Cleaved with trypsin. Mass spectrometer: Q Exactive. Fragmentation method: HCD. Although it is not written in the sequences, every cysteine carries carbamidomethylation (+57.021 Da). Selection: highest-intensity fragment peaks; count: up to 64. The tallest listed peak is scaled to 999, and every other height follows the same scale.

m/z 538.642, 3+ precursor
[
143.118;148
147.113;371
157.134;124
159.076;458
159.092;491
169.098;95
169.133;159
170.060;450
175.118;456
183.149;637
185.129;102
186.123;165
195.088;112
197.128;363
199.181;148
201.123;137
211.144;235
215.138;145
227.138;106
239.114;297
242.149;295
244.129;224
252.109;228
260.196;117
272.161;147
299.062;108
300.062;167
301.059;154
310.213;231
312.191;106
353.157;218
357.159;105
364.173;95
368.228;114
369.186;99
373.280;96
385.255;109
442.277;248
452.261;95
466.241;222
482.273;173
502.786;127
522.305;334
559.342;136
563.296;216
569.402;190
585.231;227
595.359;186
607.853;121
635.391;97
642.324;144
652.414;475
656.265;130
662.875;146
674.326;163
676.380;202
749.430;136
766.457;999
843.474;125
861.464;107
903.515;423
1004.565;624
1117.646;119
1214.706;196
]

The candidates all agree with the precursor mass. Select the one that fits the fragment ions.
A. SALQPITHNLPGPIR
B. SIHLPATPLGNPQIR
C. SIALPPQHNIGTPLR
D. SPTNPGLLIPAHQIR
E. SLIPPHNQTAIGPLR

(A)
Matches among the b and y ions: 14 for A, 2 for B, 4 for C, 2 for D and 4 for E.

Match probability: 99%
Marked peaks:
- y7, 766.457
- y9, 1004.565
- y6, 652.414
- b2, 159.076
- y1, 175.118
- y8, 903.515
- y5-17, 522.305
- y4, 442.277
- ITHN internal, 466.241
- THN internal, 353.157
- PITHN internal, 563.296
- PITHNL internal, 676.380
- y11, 1214.706
- b3, 272.161
- y12-18^2, 662.875
- y7-17, 749.430
- y9^2, 502.786
- y11^2, 607.853
- y10, 1117.646
- y3-17, 368.228
- y3, 385.255
- PIT internal, 312.191
- y6-17, 635.391
- y8^2, 452.261